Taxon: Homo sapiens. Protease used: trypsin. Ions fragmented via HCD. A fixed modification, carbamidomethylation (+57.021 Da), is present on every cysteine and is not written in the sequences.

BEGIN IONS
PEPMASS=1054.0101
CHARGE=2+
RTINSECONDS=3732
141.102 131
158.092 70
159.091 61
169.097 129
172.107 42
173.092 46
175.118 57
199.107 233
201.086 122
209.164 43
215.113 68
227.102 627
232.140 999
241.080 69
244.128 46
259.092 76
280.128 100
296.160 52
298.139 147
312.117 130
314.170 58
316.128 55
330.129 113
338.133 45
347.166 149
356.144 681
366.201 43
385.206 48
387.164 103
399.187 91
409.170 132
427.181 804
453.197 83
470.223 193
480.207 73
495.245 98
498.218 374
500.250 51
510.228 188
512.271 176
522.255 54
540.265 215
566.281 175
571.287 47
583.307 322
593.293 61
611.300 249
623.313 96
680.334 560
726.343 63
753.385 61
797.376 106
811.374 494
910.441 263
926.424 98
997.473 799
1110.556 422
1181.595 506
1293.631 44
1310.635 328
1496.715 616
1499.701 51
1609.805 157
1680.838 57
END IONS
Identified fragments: y1 +R at 175.118; y2 +G at 232.140; y3 +D at 347.166; y4 +Y at 510.228; y5 +L at 623.313; y6 +G at 680.334; y7 +M at 811.374; y8 +V at 910.441; y11 +ALS at 1181.595; y12 +E at 1310.635; y13 +W at 1496.715; y14 +I at 1609.805; y15 +A at 1680.838; b2 +AP at 169.097; b3 +E at 298.139; b4 +E at 427.181; b5 +A at 498.218; b6 +I at 611.300; b7 +W at 797.376; b8 +E at 926.424; y1-NH3 at 158.092; y2-NH3 at 215.113; b3-H2O at 280.128; b4-H2O at 409.170; b5-H2O at 480.207; b6-H2O at 593.293; a2 at 141.102; a4 at 399.187; a5 at 470.223; a6 at 583.307; int(EA-CO) at 173.092; int(PE-CO) at 199.107; int(EA) at 201.086; int(PE) at 227.102; int(EE-H2O) at 241.080; int(EE) at 259.092; int(EAI-H2O) at 296.160; int(EEA-H2O) at 312.117; int(EAI) at 314.170; int(WE) at 316.128; int(EEA) at 330.129; int(PEE-H2O) at 338.133; int(PEE) at 356.144; int(WEA) at 387.164; int(EAIW) at 500.250; int(PEEAI) at 540.265; int(PEEAIW) at 726.343; W immonium at 159.091
Candidate: APEEAIWEALSVMGLYDGR
Assignment confidence: very high
PTMs: none
Chemical formula: C94H143N23O30S
Precursor mass error: -1.7 ppm
Intensity explained: 82%
Cleavages seen: 15 of 18
Protein: Melanoma-associated antigen 8 (MAGEA8, P43361)
Position in protein: 219-237
Organism: Homo sapiens